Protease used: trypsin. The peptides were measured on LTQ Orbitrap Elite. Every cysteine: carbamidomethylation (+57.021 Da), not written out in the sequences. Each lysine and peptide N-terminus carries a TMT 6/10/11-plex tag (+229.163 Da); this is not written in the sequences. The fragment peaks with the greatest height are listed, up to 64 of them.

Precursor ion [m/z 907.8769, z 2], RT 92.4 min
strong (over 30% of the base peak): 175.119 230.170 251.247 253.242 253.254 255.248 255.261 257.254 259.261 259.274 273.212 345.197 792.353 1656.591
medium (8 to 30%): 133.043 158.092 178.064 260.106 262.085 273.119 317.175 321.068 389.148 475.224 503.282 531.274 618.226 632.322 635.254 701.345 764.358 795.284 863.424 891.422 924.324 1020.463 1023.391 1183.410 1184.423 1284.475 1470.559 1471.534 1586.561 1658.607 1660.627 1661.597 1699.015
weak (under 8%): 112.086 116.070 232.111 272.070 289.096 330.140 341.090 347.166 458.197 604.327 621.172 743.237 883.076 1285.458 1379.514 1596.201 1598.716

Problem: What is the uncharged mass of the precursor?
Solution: A neutral mass of 1813.739 Da follows from (m/z − 1.00728) × 2.

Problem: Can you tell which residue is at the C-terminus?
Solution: That is arginine (R).

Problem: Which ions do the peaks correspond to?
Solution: y1 +R at 175.12; y3 +GD at 347.17; y4 +Q at 475.22; y5 +C at 635.25; y6 +C at 795.28; y7 +E at 924.32; y8 +V at 1023.39; y10 +TC at 1284.48; y11 +W at 1470.56; b1 +D at 345.20; b2 +W at 531.27; b3 +T at 632.32; b4 +C at 792.35; b5 +V at 891.42; b6 +E at 1020.46; y1-NH3 at 158.09; y2-NH3 at 273.12; y3-NH3 at 330.14; y4-NH3 at 458.20; y5-NH3 at 618.23; a2 at 503.28; a3 at 604.33; a4 at 764.36; a5 at 863.42; int(CVE) at 389.15; R-NH3 immonium at 112.09; C(cam) immonium at 133.04; cleaved tag at 230.17

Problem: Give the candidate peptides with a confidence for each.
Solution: DWTCVECCQGDR, probability 0.99

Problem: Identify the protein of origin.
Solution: UPAR/Ly6 domain-containing protein (MGAL_10B032446, A0A8B6H0E9), residues 143 to 154.

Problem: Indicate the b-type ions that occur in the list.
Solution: b1, b2, b3, b4, b5 and b6.